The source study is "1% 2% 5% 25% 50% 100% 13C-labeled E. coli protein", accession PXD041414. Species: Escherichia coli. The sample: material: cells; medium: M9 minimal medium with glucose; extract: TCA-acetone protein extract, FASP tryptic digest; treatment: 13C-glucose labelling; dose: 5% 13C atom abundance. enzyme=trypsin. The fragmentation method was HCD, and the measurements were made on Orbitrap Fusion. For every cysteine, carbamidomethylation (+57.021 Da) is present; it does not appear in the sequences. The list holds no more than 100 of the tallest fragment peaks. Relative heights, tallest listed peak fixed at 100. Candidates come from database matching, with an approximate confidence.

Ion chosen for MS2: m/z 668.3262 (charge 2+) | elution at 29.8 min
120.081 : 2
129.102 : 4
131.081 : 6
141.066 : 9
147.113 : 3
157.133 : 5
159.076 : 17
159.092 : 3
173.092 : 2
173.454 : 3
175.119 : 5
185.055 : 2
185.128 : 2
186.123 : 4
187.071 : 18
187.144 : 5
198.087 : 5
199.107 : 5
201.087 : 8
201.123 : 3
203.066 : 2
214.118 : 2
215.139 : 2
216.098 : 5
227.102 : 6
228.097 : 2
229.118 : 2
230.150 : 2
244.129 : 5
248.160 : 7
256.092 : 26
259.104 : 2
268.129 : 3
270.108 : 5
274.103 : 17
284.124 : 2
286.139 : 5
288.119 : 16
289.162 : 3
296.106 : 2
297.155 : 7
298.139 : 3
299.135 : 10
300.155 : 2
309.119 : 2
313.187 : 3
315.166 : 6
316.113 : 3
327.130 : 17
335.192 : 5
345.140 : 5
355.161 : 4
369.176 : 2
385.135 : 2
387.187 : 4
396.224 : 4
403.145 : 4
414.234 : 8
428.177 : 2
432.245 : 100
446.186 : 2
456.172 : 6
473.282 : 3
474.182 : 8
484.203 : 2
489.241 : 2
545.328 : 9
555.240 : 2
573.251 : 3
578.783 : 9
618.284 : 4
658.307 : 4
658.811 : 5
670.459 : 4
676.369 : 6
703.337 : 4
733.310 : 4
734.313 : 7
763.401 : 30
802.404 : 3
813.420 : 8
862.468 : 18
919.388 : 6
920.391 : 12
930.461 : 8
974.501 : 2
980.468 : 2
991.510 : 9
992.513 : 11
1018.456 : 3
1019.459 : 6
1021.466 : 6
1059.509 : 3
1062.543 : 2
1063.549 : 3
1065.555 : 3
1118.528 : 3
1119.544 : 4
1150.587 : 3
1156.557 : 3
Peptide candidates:
1. ADSAEVSMIPSTK (0.99)
Modified residues: none | Calculated mass: 1334.6388 Da | Mass error: -0.7 ppm | Bonds covered: 11 of 12 | Protein: Probable transcriptional regulatory protein YebC (yebC, P67176) | Position in protein: 193-205 | Organism: Escherichia coli | Precursor neutral mass: 1334.638 Da
What each peak is:
- 129.102: y1-H2O
- 147.113: y1
- 159.076: a2
- 173.092: AE-CO internal
- 185.055: DS-H2O internal
- 187.071: b2
- 201.087: AE internal
- 201.123: EV-CO internal
- 203.066: DS internal
- 229.118: EV internal
- 230.150: y2-H2O
- 248.160: y2
- 256.092: b3-H2O
- 268.129: PST-H2O internal
- 270.108: SAE-H2O internal
- 274.103: b3
- 286.139: PST internal
- 288.119: SAE internal
- 300.155: AEV internal
- 327.130: b4-H2O
- 335.192: y3
- 345.140: b4
- 387.187: SAEV internal
- 403.145: DSAE internal
- 414.234: y4-H2O
- 432.245: y4
- 446.186: a5
- 456.172: b5-H2O
- 474.182: b5
- 545.328: y5
- 555.240: b6-H2O
- 573.251: b6
- 676.369: y6
- 763.401: y7
- 862.468: y8
- 991.510: y9
- 992.513: y9 13C
- 1062.543: y10